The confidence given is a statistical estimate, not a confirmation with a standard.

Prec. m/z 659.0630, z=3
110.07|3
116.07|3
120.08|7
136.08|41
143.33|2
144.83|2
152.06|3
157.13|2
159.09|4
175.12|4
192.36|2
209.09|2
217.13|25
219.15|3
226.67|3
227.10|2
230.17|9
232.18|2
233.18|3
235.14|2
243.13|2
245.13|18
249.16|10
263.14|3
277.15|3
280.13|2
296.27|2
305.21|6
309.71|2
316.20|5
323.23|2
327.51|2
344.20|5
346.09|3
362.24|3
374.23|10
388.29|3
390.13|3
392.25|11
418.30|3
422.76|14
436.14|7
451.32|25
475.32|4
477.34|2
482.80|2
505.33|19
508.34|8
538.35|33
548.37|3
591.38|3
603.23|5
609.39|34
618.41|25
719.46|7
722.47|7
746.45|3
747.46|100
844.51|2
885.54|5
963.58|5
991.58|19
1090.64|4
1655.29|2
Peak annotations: 451.32 (y_1), 538.35 (y_2), 609.39 (y_3), 722.47 (y_4), 885.54 (y_5), 392.25 (b_1), 505.33 (b_2), 618.41 (b_3), 747.46 (b_4), 844.51 (b_5), 991.58 (b_6), 1090.64 (b_7), 591.38 (y_3-H2O), 477.34 (a_2), 719.46 (a_4), 963.58 (a_6), 209.09 (int. EP-H2O), 217.13 (int. PF-CO), 227.10 (int. EP), 235.14 (int. VY-CO), 243.13 (int. LE), 245.13 (int. PF), 249.16 (int. YL-CO), 263.14 (int. VY), 277.15 (int. YL), 344.20 (int. PFV), 120.08 (immonium F), 136.08 (immonium Y), 305.21 (intact tag)
Matches:
1. (+304.21)-SLLEPFVYLASK(+304.21) - 0.99
Share of listed intensity explained: 76% | Bond coverage: 11 of 11 | Taxon: Homo sapiens

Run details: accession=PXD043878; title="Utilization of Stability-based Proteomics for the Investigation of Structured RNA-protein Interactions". The sample comes from Homo sapiens. Experimental condition: strain: LNCaP; material: nuclear lysate. Proteins were cut into peptides with trypsin. The peptide ions were fragmented by HCD; the mass spectrometer was Orbitrap Exploris 480.